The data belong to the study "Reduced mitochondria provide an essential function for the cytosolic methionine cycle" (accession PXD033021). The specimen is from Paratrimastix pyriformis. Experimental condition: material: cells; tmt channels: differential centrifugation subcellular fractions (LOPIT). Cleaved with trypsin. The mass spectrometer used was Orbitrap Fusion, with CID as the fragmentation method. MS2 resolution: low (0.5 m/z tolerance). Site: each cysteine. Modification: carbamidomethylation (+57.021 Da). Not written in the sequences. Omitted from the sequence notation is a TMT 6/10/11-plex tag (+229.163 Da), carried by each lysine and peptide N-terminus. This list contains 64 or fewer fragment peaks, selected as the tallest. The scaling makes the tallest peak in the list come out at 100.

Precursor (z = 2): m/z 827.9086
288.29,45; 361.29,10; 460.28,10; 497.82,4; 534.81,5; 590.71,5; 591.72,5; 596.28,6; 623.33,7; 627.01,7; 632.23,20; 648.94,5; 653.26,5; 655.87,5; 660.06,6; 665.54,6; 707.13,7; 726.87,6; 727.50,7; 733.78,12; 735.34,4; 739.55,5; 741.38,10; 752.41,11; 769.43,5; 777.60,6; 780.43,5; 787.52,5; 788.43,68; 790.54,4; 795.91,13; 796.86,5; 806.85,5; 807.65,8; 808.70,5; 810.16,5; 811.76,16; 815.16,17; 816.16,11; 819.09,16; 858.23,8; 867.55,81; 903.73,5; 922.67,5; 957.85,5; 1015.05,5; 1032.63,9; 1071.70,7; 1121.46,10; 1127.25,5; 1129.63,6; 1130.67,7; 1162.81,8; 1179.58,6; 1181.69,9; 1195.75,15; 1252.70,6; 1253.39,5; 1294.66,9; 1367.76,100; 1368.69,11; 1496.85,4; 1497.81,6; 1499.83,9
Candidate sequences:
- MVYEDWQADIR | confident, 99%
Theoretical neutral mass: 1653.8024 Da | Precursor error: +0.2 ppm | Matched intensity: 55% | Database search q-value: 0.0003 | From protein: Dynein-1-alpha heavy chain (PAPYR_6141, A0ABQ8UIC2) | Residues: 3626-3636 | Taxon: Paratrimastix pyriformis
Peaks accounted for: 288.29 [y2]; 361.29 [b1]; 460.28 [b2]; 623.33 [b3]; 752.41 [b4]; 788.43 [y6]; 819.09 [precursor-18(2+)]; 867.55 [b5]; 1032.63 [y8]; 1181.69 [b7]; 1195.75 [y9]; 1252.70 [b8]; 1294.66 [y10]; 1367.76 [b9]; 1368.69 [b9 isotope]